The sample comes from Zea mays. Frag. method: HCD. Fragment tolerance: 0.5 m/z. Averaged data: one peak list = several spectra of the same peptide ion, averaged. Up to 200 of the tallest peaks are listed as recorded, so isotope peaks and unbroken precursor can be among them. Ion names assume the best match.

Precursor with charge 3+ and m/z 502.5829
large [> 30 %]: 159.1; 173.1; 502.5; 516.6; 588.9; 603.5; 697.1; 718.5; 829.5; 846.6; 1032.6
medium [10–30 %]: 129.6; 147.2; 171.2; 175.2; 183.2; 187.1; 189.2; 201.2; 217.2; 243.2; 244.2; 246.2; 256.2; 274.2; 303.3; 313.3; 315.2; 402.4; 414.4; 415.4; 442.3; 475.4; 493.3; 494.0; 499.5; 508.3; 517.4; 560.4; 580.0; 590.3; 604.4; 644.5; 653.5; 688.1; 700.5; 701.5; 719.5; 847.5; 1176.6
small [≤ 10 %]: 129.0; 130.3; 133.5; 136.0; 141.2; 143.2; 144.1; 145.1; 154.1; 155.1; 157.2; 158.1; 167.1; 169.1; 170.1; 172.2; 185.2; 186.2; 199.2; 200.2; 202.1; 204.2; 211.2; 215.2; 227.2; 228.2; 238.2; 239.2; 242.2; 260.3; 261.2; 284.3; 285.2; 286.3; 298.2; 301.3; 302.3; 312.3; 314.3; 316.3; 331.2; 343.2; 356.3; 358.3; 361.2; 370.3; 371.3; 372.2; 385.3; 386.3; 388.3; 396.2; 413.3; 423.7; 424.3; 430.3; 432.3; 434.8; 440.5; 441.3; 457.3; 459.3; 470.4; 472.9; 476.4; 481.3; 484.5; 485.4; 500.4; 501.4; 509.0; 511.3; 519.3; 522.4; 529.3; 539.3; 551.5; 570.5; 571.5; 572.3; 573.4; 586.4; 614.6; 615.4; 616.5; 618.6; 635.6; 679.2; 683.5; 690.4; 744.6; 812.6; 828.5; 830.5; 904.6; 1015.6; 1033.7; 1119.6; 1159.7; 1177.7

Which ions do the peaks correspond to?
[(147.2, "y1+"), (159.1, "immonium W"), (173.1, "a2+"), (183.2, "b2-H2O+"), (201.2, "b2+"), (285.2, "y2-H2O+"), (303.3, "y2+"), (312.3, "b3-H2O+"), (402.4, "y3+"), (516.6, "y8++ or y4+"), (560.4, "y9++"), (580.0, "y10-H2O++"), (586.4, "y5-NH3+"), (588.9, "y10++"), (603.5, "y5+"), (604.4, "y5+ isotope"), (644.5, "y11-H2O++"), (653.5, "y11++"), (688.1, "y12-H2O++"), (697.1, "y12++"), (700.5, "y6-H2O+"), (718.5, "y6+"), (719.5, "y6+ isotope"), (828.5, "y7-H2O+"), (829.5, "y7-NH3+"), (830.5, "y7-NH3+ isotope"), (846.6, "y7+"), (847.5, "y7+ isotope"), (1032.6, "y8+"), (1033.7, "y8+ isotope"), (1119.6, "y9+"), (1176.6, "y10+"), (1177.7, "y10+ isotope")]

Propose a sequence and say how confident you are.
LSEGSWQDSNVRK
How sure: 0.99